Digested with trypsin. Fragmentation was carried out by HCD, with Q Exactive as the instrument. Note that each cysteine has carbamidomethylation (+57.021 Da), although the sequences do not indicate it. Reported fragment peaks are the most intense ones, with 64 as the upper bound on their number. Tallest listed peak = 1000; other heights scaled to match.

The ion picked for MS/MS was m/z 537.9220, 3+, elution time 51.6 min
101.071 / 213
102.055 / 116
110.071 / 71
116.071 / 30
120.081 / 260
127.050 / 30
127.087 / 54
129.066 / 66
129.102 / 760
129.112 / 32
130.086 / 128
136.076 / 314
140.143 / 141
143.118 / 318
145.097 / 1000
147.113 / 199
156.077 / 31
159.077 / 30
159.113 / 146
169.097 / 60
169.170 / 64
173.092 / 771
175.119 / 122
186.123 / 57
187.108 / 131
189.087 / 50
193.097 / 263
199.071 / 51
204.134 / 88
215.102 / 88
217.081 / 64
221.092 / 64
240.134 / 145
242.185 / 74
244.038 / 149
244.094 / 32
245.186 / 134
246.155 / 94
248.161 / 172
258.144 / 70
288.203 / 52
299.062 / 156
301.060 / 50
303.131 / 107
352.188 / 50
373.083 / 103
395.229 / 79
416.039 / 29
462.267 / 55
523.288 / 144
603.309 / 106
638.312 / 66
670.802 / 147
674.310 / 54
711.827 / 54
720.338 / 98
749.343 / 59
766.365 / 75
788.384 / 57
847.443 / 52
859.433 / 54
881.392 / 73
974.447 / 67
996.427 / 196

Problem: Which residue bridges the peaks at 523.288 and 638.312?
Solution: The two peaks differ by 115.024; this matches aspartate (D), residue mass 115.027.

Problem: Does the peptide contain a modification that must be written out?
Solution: No, there is none to report.

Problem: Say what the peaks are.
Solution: 147.113 y1 | 248.161 y2 | 395.229 y3 | 523.288 y5 | 638.312 y6 | 881.392 y8 | 996.427 y9 | 670.802 y12 2+ | 720.338 y13 2+ | 173.092 b2 | 974.447 b9 | 129.102 y1-H2O | 130.086 y1-NH3 | 116.071 y2-NH3 2+ | 749.343 y7-NH3 | 711.827 y13-NH3 2+ | 145.097 a2 | 129.066 internal GA | 159.113 internal VS-CO | 169.097 internal VS-H2O | 187.108 internal VS | 189.087 internal SE-CO | 199.071 internal SE-H2O | 217.081 internal SE | 240.134 internal EK-H2O | 244.094 internal DQ | 258.144 internal EK | 101.071 immonium Q | 102.055 immonium E | 120.081 immonium F

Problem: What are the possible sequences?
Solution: TAVSEKDDQDGAFTK
Reliability: very high

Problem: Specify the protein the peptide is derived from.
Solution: Bleomycin hydrolase (BLMH, Q13867), residues 377 to 391.